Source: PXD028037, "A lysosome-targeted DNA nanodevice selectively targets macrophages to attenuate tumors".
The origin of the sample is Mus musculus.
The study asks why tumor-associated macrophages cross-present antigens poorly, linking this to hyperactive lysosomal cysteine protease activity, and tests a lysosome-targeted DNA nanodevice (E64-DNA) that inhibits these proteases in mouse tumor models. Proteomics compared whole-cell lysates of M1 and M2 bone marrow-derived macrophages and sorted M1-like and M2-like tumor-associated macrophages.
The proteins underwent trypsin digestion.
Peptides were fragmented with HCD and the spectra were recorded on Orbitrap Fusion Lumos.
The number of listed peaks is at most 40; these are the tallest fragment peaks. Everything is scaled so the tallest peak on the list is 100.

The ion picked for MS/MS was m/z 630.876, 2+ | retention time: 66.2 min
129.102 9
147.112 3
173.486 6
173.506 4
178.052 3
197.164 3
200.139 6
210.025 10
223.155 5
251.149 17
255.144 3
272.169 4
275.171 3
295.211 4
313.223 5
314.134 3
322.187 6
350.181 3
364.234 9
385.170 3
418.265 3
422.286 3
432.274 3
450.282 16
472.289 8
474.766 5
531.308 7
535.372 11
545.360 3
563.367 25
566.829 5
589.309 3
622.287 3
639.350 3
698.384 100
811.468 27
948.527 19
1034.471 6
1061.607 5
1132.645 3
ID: KALHIPESLPR
Certainty: very strong
Modified residues: none; Backbone bonds with an ion: 7 of 10; Protein: Lysosomal protective protein (Ctsa, P16675); Location: 342-352; Measured neutral mass: 1259.737 Da
Matched peaks:
129.102 9 ?
147.112 3 ?
173.486 6 ?
173.506 4 ?
178.052 3 ?
197.164 3 ?
200.139 6 b2+
210.025 10 ?
223.155 5 int. LH-CO
251.149 17 int. LH
255.144 3 y2-NH3+
272.169 4 y2+
275.171 3 ?
295.211 4 b3-H2O+
313.223 5 b3+
314.134 3 int. PES
322.187 6 int. ALH
350.181 3 ?
364.234 9 int. LHI
385.170 3 ?
418.265 3 ?
422.286 3 a4+
432.274 3 b4-H2O+
450.282 16 b4+
472.289 8 y4+
474.766 5 y8++
531.308 7 y9++
535.372 11 a5+
545.360 3 b5-H2O+
563.367 25 b5+
566.829 5 y10++
589.309 3 ?
622.287 3 ?
639.350 3 ?
698.384 100 y6+
811.468 27 y7+
948.527 19 y8+
1034.471 6 ?
1061.607 5 y9+
1132.645 3 y10+